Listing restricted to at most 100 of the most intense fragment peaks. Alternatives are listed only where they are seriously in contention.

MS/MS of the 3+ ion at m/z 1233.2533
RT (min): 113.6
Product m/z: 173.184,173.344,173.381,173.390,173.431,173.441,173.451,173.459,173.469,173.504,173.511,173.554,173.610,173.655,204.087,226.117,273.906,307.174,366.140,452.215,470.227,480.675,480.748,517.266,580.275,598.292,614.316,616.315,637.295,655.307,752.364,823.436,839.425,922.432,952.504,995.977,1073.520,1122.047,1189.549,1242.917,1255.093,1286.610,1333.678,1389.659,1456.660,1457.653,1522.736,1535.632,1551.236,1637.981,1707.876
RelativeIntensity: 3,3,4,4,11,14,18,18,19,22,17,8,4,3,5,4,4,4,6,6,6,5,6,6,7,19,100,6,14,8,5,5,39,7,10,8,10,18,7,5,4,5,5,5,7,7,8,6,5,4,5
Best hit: TGDAGPVGPP(+15.99)GPP(+15.99)GPP(+15.99)GPPGPPSGGFDFSFLPQPP(+15.99)QEK
Certainty: 35%
Not ruled out: something else 65%
Observed mass: 3696.738 Da
Peak identities: y5 at 614.316; y7 at 839.425; b7 at 598.292; b8-H2O at 637.295; y8 at 952.504; y18^2+ at 995.977; b8 at 655.307; b11 at 922.432; b17 iso1 at 1457.653; b17 at 1456.660; b14 at 1189.549; b7-H2O at 580.275; y4 at 517.266; y11 at 1333.678; b15 at 1286.610; b9 at 752.364; y24^2+ at 1255.093; int PQ at 226.117

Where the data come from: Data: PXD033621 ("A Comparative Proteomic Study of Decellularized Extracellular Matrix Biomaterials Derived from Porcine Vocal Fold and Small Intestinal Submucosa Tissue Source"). Origin (species): Sus scrofa. Sample conditions: material: vocal fold; treatment: native (not decellularized). The digest was prepared with trypsin. The data come from Orbitrap Fusion.